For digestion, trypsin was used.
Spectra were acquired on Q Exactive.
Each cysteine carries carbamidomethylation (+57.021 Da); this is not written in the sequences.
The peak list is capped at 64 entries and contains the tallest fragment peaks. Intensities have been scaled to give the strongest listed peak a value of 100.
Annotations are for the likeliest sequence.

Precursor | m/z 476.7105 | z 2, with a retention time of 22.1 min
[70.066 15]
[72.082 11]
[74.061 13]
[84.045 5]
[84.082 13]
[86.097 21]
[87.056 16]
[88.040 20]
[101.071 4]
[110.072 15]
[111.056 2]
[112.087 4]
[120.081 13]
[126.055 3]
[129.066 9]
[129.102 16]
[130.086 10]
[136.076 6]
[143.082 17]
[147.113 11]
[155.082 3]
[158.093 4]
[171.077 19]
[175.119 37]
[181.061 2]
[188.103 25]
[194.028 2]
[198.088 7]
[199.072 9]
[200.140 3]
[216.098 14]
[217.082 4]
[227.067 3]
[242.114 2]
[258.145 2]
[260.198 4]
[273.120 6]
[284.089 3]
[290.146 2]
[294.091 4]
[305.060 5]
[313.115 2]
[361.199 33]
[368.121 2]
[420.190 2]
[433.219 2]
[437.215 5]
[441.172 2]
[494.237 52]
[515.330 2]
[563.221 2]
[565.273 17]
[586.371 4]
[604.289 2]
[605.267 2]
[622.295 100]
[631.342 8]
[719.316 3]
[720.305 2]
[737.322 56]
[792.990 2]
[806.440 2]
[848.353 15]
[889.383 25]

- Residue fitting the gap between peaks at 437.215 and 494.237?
  A gap of 57.022 fits glycine (G), residue mass 57.021.

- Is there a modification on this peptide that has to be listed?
  No, none to report.

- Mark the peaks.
  y1 = 175.119 | y2 = 290.146 | y3 = 437.215 | y4 = 494.237 | y5 = 565.273 | y6 = 622.295 | y7 = 737.322 | b2 = 216.098 | y1-NH3 = 158.093 | y2-NH3 = 273.120 | y3-NH3 = 420.190 | y6-H2O = 604.289 | y6-NH3 = 605.267 | y7-H2O = 719.316 | b2-H2O = 198.088 | b2-NH3 = 199.072 | b3-H2O = 313.115 | b5-H2O = 441.172 | a1 = 87.056 | a2 = 188.103 | int(GA-CO) = 101.071 | int(GA) = 129.066 | int(TD) = 217.082 | imm. T = 74.061 | imm. D = 88.040 | imm. R-NH3 = 112.087 | imm. F = 120.081

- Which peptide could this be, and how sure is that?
  NTDGAGFDR
Chance of being right: 0.99

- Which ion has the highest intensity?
  The m/z 622.295 peak is y6, meaning the last 6 residues (GAGFDR), charge 1+.

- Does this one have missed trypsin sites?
  Missed cleavages: none.